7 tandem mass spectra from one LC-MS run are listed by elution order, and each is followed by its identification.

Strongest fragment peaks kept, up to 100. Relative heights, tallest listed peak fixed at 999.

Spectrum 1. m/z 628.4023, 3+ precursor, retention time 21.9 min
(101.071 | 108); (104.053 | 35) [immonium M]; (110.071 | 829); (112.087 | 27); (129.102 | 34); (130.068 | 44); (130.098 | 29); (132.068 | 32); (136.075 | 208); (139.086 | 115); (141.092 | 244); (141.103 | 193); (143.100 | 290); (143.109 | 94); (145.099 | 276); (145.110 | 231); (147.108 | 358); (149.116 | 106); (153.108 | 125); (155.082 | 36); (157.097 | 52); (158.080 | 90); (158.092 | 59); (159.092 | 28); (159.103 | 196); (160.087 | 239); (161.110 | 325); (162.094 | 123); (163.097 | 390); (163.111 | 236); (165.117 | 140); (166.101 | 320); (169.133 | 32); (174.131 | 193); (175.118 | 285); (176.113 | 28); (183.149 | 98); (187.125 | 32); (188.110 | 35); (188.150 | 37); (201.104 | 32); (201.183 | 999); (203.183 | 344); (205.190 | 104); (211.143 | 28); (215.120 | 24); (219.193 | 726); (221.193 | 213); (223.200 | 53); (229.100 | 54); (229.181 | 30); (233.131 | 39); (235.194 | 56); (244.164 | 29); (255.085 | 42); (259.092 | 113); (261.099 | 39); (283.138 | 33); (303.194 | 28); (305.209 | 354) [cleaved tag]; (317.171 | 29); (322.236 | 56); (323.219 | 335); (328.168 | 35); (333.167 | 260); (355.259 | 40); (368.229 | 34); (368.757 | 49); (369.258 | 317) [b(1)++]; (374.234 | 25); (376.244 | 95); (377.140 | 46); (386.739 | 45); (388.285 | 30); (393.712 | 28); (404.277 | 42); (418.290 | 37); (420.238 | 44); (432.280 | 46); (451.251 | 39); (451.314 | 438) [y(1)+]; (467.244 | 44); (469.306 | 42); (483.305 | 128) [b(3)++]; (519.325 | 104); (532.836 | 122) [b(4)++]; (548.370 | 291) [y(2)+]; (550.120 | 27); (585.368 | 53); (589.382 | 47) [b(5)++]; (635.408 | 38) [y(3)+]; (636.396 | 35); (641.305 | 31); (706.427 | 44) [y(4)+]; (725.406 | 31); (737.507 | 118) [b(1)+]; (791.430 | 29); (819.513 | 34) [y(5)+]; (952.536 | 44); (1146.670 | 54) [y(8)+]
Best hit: (+304.21)-K(+304.21)PMVLASPK(+304.21)
Probability: 90%
Chemical formula: C65[13C]21H151N20[15N]3O20S
Bond coverage: 7 of 8
Residues the ladder does not order: P2-M3

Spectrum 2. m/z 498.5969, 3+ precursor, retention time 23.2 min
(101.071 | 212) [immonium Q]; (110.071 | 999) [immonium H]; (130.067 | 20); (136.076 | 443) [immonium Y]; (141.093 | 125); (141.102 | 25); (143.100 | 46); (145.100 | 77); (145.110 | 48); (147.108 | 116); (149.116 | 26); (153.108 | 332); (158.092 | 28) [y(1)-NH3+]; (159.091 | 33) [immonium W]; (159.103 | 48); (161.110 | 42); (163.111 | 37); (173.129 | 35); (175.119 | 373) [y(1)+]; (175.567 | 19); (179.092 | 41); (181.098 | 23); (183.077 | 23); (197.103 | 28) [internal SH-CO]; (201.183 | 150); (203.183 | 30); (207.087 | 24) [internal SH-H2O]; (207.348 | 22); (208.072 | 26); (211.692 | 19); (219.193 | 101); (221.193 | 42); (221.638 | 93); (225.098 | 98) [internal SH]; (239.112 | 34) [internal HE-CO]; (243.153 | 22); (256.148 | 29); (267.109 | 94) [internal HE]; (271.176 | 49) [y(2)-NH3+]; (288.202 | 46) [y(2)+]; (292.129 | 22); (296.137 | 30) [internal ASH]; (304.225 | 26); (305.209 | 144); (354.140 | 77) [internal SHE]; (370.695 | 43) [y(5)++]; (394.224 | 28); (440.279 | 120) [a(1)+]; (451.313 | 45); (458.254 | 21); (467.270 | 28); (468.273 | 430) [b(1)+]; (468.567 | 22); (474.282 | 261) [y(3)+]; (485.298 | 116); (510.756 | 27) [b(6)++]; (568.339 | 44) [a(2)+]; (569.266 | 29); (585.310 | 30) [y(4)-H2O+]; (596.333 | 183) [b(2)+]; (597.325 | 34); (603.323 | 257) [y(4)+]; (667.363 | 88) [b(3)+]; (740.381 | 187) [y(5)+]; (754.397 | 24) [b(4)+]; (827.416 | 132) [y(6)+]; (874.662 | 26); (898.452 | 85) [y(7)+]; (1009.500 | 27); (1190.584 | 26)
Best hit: (+304.21)-YQASHEWLR
Probability: 99%
Chemical formula: C61[13C]7H100N19[15N]O18
Bond coverage: 8 of 8
Residues the ladder does not order: none

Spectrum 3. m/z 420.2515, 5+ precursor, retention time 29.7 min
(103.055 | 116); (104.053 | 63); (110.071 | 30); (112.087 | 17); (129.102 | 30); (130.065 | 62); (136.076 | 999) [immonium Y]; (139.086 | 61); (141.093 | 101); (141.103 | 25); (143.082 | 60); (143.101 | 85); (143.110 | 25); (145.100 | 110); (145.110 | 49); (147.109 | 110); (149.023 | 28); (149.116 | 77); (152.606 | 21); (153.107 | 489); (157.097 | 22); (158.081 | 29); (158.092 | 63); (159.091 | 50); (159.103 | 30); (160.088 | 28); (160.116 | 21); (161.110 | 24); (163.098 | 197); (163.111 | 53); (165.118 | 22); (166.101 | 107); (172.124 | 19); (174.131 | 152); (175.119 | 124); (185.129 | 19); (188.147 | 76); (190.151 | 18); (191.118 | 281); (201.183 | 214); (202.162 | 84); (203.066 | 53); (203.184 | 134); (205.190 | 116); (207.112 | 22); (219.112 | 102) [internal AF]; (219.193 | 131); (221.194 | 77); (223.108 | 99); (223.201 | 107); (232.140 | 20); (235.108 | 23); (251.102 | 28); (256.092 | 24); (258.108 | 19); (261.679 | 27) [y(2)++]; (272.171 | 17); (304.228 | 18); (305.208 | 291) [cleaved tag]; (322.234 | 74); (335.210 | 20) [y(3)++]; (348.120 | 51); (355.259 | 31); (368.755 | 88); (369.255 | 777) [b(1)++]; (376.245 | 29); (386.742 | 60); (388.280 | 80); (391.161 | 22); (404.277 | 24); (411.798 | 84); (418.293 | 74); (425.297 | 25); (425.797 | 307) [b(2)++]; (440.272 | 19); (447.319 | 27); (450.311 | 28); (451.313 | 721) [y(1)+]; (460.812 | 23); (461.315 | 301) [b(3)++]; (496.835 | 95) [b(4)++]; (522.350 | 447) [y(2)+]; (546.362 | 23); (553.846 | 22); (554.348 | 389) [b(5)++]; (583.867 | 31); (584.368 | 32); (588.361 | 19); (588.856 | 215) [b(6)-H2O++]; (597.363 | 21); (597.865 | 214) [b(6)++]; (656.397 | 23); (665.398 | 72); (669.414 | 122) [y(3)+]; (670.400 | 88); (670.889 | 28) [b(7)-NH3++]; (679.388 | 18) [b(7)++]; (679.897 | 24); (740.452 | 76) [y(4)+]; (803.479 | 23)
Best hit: (+304.21)-K(+304.21)LAADSYAFAK(+304.21)
Probability: 90%
Chemical formula: C76[13C]21H157N22[15N]3O25
Bond coverage: 10 of 10
Residues the ladder does not order: none

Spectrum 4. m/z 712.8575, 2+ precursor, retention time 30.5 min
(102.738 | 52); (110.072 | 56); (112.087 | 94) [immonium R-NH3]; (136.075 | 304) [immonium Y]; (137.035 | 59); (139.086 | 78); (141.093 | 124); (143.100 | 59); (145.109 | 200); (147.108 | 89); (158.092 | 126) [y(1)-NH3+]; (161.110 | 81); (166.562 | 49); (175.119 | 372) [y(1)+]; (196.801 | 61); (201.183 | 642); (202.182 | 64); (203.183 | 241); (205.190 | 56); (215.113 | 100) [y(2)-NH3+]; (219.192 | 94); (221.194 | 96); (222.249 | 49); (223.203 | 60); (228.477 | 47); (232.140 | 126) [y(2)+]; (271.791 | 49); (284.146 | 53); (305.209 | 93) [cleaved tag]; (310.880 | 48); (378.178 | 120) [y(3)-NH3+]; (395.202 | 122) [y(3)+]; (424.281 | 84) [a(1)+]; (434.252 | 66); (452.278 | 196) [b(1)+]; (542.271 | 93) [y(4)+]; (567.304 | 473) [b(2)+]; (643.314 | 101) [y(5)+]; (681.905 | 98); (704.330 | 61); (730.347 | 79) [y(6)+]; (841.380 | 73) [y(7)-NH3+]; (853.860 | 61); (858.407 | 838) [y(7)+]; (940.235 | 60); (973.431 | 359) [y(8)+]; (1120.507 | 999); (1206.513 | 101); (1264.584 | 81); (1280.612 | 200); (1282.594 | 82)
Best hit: (+304.21)-FDQSTFYGR
Probability: 99%
Chemical formula: C58[13C]7H93N16[15N]O19
Bond coverage: 8 of 8
Residues the ladder does not order: none

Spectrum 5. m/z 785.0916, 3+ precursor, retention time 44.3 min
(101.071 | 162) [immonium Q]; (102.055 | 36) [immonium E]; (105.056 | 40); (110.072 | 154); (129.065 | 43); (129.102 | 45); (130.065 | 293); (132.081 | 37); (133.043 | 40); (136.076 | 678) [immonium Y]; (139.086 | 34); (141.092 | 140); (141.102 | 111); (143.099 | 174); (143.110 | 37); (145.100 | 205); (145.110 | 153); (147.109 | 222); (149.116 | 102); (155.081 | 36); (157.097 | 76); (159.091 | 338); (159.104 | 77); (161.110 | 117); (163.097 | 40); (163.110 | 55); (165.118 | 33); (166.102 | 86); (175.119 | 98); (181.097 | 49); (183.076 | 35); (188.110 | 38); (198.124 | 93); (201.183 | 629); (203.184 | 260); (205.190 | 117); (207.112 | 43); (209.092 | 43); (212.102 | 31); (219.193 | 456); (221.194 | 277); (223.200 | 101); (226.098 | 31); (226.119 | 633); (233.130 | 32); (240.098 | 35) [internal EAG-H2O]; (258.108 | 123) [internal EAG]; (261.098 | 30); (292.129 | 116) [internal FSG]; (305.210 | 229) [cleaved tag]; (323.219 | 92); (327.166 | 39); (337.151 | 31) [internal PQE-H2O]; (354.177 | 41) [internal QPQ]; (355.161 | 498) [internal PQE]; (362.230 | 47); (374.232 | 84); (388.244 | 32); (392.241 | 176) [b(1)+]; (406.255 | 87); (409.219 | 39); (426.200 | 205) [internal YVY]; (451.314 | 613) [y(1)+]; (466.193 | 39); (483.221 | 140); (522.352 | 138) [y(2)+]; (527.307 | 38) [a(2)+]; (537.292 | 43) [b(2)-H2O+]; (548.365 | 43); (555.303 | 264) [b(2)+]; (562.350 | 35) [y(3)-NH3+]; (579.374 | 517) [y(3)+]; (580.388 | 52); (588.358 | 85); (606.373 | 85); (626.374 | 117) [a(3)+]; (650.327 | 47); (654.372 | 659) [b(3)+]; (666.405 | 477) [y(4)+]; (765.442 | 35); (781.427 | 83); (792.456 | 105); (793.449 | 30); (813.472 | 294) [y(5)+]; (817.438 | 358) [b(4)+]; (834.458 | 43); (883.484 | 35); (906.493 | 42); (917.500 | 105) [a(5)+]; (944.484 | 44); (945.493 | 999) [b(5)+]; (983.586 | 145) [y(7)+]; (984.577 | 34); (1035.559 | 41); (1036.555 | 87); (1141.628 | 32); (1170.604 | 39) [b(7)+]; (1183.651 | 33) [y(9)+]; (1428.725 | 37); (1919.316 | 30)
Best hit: (+304.21)-SYVYQPQEAGLFSGAK(+304.21)
Probability: 99%
Chemical formula: C94[13C]14H165N25[15N]2O31
Bond coverage: 12 of 15
Residues the ladder does not order: P6-Q7, E8-A9, G10-L11

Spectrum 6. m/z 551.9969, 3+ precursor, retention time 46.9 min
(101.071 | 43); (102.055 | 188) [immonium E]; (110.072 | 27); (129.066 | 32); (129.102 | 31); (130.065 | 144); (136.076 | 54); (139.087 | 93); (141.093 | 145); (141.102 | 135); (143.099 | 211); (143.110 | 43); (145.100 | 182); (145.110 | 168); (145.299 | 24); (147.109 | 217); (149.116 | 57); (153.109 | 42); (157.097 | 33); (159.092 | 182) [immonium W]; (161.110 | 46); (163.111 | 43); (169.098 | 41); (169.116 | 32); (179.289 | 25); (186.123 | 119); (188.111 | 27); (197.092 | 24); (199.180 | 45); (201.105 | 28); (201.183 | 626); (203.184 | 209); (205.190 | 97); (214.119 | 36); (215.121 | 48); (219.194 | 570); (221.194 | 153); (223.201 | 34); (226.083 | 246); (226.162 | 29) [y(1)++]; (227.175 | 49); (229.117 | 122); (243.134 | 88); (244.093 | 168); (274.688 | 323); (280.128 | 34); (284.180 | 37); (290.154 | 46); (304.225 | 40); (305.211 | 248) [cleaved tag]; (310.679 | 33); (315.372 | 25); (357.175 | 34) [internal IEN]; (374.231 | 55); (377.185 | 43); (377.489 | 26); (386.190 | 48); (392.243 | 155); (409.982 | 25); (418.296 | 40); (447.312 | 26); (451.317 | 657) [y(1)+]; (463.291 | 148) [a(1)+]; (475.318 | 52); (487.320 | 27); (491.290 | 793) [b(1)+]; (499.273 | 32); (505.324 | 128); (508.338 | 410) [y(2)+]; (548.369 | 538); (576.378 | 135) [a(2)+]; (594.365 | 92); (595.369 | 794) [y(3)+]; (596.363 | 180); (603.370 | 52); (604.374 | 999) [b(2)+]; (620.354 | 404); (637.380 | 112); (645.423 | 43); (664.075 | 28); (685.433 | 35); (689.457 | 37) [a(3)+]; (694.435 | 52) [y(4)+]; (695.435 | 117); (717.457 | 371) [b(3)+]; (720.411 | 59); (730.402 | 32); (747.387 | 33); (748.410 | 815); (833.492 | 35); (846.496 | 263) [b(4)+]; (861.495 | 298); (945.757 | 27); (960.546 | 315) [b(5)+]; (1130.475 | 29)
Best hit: (+304.21)-WLIENVSGK(+304.21)
Probability: 99%
Chemical formula: C62[13C]14H124N18[15N]2O20
Bond coverage: 8 of 8
Residues the ladder does not order: none

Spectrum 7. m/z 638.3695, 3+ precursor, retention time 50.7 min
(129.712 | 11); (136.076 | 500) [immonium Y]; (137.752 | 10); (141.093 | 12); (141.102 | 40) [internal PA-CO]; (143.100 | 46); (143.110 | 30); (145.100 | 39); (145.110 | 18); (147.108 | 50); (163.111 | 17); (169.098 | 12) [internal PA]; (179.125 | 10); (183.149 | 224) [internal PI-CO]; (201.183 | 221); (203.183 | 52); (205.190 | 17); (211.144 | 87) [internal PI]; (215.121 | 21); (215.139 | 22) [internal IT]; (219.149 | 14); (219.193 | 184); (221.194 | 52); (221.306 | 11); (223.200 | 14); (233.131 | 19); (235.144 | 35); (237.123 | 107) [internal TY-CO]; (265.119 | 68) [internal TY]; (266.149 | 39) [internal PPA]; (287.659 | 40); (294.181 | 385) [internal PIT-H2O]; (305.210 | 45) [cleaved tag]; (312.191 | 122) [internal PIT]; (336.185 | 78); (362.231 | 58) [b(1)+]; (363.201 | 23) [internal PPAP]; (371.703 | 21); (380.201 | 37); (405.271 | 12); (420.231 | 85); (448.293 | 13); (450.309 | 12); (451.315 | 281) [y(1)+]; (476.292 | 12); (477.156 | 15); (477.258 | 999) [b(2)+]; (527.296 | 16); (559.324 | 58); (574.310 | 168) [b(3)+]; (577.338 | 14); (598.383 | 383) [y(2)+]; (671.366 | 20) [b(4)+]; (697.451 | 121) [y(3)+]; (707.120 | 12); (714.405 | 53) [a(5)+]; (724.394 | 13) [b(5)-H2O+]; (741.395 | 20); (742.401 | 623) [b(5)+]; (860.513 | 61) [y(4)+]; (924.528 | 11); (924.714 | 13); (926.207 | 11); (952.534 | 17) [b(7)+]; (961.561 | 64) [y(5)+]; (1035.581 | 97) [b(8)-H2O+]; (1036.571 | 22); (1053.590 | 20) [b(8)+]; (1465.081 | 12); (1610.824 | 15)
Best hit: (+304.21)-GDPPAPITYVFK(+304.21)
Probability: 99%
Chemical formula: C77[13C]14H141N19[15N]2O23
Bond coverage: 10 of 11
Residues the ladder does not order: P6-I7

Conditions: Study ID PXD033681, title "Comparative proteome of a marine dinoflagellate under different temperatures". Sample organism: Prorocentrum donghaiense. The study asks how temperature changes the proteome of the marine dinoflagellate Prorocentrum donghaiense. Cultures were acclimated semi-continuously at 19, 22, 25 and 28 °C, and two biological replicates per temperature were combined in one iTRAQ 8-plex set that was fractionated before LC-MS/MS. Trizol protein extraction, reduction/alkylation, trypsin digestion, C18 desalting, iTRAQ 8-plex labelling, high-pH reversed-phase fractionation, nano-LC-MS/MS on a Q Exactive. Conditions of this sample: material: cells; medium: K medium in filtered seawater (30 psu); itraq mix: 19, 22, 25 and 28 °C, two biological replicates each. Proteins were digested with trypsin. Acquisition details: instrument Q Exactive, fragmentation HCD.